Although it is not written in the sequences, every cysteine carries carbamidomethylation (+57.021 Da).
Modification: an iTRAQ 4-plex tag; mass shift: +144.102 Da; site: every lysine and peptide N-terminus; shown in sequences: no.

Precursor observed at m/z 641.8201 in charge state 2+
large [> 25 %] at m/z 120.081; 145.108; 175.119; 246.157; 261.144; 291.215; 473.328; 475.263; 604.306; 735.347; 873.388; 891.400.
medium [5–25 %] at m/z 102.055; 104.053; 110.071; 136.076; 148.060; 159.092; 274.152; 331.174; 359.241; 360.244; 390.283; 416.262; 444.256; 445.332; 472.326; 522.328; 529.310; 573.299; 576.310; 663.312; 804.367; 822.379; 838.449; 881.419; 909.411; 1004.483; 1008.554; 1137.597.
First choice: TGTAEMSSILE, almost certain
Modified residues: only the fixed ones
Elemental formula: C50[13C]3H91N12[15N]O21S
Calculated monoisotopic mass: 1281.6244 Da
Precursor mass error: +1.0 ppm
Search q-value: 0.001
Protein match: ATP synthase F(1) complex subunit alpha, mitochondrial (Atp5f1a, Q03265)
Species: Mus musculus
Observed mass: 1281.626 Da
Annotated peaks:
102.06 immonium E
104.05 immonium M
145.11 intact tag
148.06 y1
246.16 b1
261.14 y2
475.26 b4
576.31 a5
604.31 b5
735.35 b6
804.37 b7-H2O
822.38 b7
881.42 a8
891.40 b8-H2O
909.41 b8
1004.48 b9-H2O

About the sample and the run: The origin of the sample is Mus musculus. Experimental condition: material: sperm; itraq mix: Cmtm4 knockout and wild type. The digesting enzyme was trypsin. Spectra from Q Exactive.